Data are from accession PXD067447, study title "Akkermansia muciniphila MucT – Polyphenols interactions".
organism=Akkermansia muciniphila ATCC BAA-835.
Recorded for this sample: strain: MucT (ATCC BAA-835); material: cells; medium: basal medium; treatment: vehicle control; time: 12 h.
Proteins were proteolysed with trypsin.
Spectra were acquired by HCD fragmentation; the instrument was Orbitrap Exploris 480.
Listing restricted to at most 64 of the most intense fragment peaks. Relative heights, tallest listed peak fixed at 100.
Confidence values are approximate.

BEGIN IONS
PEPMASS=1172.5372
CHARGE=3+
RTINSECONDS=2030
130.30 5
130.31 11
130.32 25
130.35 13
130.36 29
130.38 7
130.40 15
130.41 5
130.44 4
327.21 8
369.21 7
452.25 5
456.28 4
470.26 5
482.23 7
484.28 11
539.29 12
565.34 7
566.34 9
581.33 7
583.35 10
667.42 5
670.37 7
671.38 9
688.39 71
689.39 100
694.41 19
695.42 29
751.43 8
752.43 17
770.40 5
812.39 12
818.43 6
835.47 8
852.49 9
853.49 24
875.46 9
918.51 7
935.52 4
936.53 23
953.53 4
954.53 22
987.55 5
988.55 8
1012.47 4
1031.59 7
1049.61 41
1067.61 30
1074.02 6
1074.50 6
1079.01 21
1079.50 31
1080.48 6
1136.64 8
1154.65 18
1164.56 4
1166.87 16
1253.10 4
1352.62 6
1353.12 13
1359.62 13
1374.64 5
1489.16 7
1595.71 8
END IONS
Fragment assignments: 327.21: b3 | 482.23: y4 | 539.29: b5 | 812.39: b8 | 1012.47: b10 | 1079.01: b21(2+) | 1166.87: precursor-17(3+) | 1352.62: y25(2+) | 1353.12: y25(2+) M+1 | 1359.62: y12 | 1489.16: y28(2+)
Best hit: IGRPDASDAEVEEAGRMSAVDSFINETGEGYSR
Certainty: 60%
Precursor neutral mass: 3514.590 Da